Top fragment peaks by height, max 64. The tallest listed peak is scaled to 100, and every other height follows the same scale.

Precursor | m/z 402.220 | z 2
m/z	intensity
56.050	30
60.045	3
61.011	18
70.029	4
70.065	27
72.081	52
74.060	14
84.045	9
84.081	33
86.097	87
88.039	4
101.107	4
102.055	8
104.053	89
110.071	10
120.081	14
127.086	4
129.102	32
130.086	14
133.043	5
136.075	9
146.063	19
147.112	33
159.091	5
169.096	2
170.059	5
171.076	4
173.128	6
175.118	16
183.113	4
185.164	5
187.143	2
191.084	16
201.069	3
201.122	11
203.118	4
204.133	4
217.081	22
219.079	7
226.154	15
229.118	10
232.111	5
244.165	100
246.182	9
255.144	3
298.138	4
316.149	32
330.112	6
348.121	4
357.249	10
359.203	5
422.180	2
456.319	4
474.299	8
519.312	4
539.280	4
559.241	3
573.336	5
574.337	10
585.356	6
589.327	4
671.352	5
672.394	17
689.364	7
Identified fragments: 147.11 [y1 +K], 244.17 [y2 +P], 357.25 [y3 +I], 456.32 [y4 +V], 585.36 [y5 +E], 672.39 [y6 +S], 219.08 [b2 +MS], 348.12 [b3 +E], 129.10 [y1-H2O], 130.09 [y1-NH3], 226.15 [y2-H2O], 201.07 [b2-H2O], 330.11 [b3-H2O], 191.08 [a2], 201.12 [internal EV-CO], 217.08 [internal SE], 229.12 [internal EV], 298.14 [internal SEV-H2O], 316.15 [internal SEV], 60.05 [immonium S], 70.07 [immonium P], 72.08 [immonium V], 84.05 [immonium E-H2O], 84.08 [immonium K-NH3], 86.10 [immonium L/I], 101.11 [immonium K], 102.06 [immonium E], 104.05 [immonium M]
Match: MSEVIPK
Reliability: 99%
Modifications: none | Elemental formula: C35H62N8O11S | Calculated monoisotopic mass: 802.4259 Da | Intensity explained: 72% | Bond coverage: 6 of 6 | Protein's organism: Mytilus edulis

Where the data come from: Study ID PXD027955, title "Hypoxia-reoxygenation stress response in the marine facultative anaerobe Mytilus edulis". The analysed material came from Mytilus edulis. Sample details: material: digestive gland mitochondria; extract: phosphoprotein enrichment; treatment: normoxic control. Digestion enzyme: trypsin. The mass spectrometer was Q Exactive.